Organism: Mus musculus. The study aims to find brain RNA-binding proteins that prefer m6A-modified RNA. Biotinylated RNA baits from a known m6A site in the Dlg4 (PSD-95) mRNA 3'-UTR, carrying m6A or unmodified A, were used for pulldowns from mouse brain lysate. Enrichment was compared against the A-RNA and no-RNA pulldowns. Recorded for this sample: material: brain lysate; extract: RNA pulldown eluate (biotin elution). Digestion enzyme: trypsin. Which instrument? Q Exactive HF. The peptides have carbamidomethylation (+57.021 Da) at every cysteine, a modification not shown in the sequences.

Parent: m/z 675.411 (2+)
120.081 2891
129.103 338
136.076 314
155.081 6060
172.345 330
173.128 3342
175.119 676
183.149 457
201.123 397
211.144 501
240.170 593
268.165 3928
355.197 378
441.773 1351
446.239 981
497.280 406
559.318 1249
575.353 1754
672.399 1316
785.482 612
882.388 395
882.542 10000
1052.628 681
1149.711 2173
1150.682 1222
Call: SIPGLPLLLAAER
Certainty: very strong
Modified residues: none; Chemical formula: C62H108N16O17; Calculated mass: 1348.8078 Da; Explained intensity: 85%; Bond coverage: 9 of 12; Precursor neutral mass: 1348.807 Da
Peaks accounted for:
y1: 175.119
y4: 446.239
y5: 559.318
y6: 672.399
y7: 785.482
y8: 882.542
y8^2+: 441.773
y10: 1052.628
y11: 1149.711
y11^2+: 575.353
b2: 201.123
b4: 355.197
a2: 173.128
int. PG: 155.081
int. IP-CO: 183.149
int. IP: 211.144
int. IPG: 268.165